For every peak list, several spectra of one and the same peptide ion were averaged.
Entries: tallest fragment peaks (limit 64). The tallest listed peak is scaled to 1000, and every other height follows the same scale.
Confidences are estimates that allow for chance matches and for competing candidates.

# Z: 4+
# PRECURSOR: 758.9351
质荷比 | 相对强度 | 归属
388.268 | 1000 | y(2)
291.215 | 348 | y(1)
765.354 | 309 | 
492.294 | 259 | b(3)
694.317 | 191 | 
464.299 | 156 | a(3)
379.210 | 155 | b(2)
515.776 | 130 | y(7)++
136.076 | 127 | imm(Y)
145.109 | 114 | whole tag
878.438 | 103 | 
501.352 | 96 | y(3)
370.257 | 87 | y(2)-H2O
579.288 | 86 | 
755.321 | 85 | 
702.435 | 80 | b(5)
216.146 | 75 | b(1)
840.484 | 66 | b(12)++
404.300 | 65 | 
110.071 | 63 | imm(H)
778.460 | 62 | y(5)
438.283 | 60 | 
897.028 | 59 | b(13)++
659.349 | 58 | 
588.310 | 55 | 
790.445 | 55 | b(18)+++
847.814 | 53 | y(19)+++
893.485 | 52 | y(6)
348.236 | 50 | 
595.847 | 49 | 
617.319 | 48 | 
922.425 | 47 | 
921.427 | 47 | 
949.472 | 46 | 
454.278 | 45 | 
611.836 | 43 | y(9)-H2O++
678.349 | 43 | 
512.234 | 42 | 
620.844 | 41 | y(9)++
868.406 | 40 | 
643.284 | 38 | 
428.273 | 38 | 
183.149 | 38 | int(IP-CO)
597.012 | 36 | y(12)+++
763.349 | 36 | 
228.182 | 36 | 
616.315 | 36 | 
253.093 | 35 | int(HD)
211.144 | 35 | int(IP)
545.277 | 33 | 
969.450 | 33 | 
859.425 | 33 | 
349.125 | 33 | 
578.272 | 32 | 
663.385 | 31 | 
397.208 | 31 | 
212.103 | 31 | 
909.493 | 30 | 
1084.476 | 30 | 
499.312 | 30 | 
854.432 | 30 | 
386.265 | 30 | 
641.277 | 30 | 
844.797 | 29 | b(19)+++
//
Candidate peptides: {"[iTRAQ4plex]-AYIPLINSLDK[iTRAQ4plex]YLPIHDNYIPK[iTRAQ4plex]": "99%"}
Matched intensity: 61%
Backbone bonds with an ion: 14 of 21

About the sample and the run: The analysed material came from Plasmodium falciparum. Fragmentation used: HCD.